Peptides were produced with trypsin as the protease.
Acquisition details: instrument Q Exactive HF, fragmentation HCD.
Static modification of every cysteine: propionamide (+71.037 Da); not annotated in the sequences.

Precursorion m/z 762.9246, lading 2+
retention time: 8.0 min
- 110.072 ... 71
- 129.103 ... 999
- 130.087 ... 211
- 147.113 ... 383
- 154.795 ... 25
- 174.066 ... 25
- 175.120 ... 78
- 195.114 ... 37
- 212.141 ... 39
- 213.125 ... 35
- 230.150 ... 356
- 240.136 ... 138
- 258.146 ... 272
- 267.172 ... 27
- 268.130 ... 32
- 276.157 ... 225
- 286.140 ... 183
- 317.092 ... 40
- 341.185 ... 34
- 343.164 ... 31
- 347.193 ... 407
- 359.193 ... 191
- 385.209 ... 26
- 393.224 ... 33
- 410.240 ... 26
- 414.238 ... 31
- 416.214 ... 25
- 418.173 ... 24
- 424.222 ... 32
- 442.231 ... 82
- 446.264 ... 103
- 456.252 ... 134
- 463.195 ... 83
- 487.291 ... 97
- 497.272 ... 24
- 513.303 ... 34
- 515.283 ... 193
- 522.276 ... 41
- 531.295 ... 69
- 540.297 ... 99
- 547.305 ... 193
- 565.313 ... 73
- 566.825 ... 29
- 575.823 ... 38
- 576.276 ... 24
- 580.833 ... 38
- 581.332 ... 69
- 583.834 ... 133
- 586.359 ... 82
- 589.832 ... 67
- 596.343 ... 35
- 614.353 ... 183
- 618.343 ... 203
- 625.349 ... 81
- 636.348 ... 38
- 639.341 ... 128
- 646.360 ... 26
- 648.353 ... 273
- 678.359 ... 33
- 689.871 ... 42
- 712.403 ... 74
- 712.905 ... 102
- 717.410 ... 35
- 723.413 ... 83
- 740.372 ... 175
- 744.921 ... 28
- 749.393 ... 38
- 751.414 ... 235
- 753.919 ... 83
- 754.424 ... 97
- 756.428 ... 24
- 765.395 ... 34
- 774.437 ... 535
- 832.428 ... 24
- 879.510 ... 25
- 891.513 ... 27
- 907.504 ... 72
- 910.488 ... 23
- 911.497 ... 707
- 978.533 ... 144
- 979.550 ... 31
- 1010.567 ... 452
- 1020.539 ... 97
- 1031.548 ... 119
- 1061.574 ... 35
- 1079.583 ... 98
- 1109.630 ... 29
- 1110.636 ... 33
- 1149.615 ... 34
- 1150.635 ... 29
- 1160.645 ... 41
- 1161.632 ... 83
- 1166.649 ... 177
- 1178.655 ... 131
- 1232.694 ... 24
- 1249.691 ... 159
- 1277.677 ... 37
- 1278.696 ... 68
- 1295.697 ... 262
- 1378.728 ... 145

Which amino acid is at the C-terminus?
Lysine, written K.

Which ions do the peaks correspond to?
147.113 = y1, 276.157 = y2, 347.193 = y3, 446.264 = y4, 547.305 = y5, 618.343 = y6, 717.410 = y7, 774.437 = y8, 911.497 = y9, 456.252 = y9^2, 1010.567 = y10, 1109.630 = y11, 1166.649 = y12, 583.834 = y12^2, 1295.697 = y13, 648.353 = y13^2, 712.403 = y14^2, 230.150 = b2, 359.193 = b3, 416.214 = b4, 515.283 = b5, 614.353 = b6, 751.414 = b7, 907.504 = b9, 978.533 = b10, 1079.583 = b11, 540.297 = b11^2, 1178.655 = b12, 589.832 = b12^2, 1249.691 = b13, 625.349 = b13^2, 1378.728 = b14, 689.871 = b14^2, 129.103 = y1-H2O, 130.087 = y1-NH3, 258.146 = y2-H2O, 756.428 = y8-H2O, 1277.677 = y13-H2O, 639.341 = y13-H2O^2, 212.141 = b2-H2O, 213.125 = b2-NH3, 341.185 = b3-H2O, 497.272 = b5-H2O, 596.343 = b6-H2O, 1061.574 = b11-H2O, 531.295 = b11-H2O^2, 1160.645 = b12-H2O, 1161.632 = b12-NH3, 487.291 = a5, 586.359 = a6, 723.413 = a7, 879.510 = a9, 753.919 = p-H2O^2, 268.130 = internal EGV-H2O, 286.140 = internal EGV, 385.209 = internal EGVV, 393.224 = internal GVVH, 414.238 = internal KEGV, 110.072 = imm(H), 712.905 = y14^2+i, 754.424 = p-H2O^2+i, 1110.636 = y11+i

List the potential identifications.
  TKEGVVHGVATVAEK | 99%

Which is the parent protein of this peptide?
Alpha-synuclein (SNCA, P37840), residues 44 to 58.

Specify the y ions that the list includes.
y1, y2, y3, y4, y5, y6, y7, y8, y9, y10, y11, y12, y13 and y14.

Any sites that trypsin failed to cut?
It contains 1, located after K2.